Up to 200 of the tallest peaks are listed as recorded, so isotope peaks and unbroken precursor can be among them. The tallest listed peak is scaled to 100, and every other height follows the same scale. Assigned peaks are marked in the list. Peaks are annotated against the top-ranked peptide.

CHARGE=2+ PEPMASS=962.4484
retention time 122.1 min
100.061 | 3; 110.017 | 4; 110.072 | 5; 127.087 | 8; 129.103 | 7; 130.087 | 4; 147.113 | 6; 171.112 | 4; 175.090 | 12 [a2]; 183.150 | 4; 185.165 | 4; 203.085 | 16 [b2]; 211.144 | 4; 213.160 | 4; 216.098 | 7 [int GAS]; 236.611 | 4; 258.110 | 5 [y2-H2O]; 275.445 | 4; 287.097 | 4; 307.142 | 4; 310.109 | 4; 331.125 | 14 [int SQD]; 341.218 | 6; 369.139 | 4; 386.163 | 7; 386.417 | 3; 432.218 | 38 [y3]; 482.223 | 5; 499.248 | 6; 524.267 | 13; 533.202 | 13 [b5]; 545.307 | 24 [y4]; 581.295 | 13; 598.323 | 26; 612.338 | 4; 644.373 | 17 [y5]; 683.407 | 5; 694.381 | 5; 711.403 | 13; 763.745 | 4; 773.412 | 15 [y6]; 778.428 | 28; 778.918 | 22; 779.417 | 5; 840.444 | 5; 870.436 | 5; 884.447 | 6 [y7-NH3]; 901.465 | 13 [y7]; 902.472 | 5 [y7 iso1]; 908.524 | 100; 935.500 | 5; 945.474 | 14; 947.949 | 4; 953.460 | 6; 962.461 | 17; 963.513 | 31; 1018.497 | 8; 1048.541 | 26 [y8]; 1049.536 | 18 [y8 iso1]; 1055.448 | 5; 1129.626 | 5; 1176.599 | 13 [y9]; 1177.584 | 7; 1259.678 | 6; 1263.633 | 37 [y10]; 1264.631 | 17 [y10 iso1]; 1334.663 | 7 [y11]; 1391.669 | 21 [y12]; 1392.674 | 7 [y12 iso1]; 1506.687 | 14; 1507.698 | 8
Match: AMSQDGASQFQEVIRQE
Confidence: 99%
Modifications: none
Calculated monoisotopic mass: 1922.8792 Da
Precursor error: +1.6 ppm
Share of listed intensity explained: 41%
Protein match: UTP--glucose-1-phosphate uridylyltransferase (UGP2, Q16851)
Organism: Homo sapiens
Measured neutral mass: 1922.882 Da

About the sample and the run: This one is from Homo sapiens. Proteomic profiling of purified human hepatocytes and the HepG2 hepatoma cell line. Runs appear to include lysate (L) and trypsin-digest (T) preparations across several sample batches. Conditions of this sample: method: Q Exactive, LC-MS/MS. Fragmentation used: HCD.